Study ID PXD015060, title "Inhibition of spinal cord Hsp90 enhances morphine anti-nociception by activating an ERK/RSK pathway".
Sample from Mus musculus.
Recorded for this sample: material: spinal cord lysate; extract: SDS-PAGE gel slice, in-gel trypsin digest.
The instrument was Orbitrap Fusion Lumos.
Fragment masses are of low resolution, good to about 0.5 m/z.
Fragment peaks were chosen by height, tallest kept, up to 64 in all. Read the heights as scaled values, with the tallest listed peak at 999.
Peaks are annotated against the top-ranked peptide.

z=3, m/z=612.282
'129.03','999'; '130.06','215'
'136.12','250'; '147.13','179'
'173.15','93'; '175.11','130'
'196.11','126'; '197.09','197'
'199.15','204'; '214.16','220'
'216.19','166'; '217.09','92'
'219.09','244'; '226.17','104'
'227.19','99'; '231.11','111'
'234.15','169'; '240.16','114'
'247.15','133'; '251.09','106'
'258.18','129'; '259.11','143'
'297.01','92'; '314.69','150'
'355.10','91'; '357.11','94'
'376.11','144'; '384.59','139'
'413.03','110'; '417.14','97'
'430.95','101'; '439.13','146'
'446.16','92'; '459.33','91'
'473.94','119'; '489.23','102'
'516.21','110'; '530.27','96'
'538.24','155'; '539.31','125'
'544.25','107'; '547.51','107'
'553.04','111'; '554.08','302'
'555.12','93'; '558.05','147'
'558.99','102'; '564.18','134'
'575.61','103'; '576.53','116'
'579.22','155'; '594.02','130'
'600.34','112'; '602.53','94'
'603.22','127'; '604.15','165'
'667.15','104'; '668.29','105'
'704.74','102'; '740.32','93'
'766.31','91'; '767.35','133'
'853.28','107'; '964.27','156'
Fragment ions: no assignments
Leading candidate: no reliable match
Measured neutral mass: 1833.824 Da